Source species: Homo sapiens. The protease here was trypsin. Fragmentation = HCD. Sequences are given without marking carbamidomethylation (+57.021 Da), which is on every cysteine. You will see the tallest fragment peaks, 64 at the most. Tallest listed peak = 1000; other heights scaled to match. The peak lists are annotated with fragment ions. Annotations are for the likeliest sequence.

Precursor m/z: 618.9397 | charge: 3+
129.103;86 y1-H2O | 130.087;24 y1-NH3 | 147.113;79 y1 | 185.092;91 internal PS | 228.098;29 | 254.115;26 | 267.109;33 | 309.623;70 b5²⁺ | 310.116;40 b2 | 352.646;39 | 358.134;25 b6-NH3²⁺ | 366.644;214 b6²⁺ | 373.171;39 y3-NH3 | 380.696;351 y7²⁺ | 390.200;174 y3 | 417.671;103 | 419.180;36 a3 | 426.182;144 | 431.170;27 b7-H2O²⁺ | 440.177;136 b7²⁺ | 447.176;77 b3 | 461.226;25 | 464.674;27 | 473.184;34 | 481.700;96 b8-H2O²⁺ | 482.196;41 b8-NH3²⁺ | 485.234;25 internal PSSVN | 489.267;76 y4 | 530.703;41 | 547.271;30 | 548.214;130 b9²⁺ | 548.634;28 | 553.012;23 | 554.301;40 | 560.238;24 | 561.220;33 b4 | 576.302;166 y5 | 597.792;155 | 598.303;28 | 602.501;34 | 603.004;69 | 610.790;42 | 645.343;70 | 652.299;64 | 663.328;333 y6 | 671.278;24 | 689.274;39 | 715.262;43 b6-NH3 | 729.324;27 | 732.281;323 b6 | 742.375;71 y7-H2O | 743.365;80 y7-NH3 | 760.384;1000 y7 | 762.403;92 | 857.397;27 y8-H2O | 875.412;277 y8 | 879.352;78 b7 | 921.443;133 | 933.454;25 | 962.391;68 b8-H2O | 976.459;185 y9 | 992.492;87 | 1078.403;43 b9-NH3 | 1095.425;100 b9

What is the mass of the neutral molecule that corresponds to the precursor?
1853.797 Da, calculated as (m/z − 1.00728) × 3.

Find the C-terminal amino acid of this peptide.
Lysine (K).

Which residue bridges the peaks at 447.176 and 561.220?
That is a gap of 114.044, so it matches asparagine (N) (residue mass 114.043).

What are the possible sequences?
{"(carb)-EHHNGNFTDPSSVNEK": 0.99}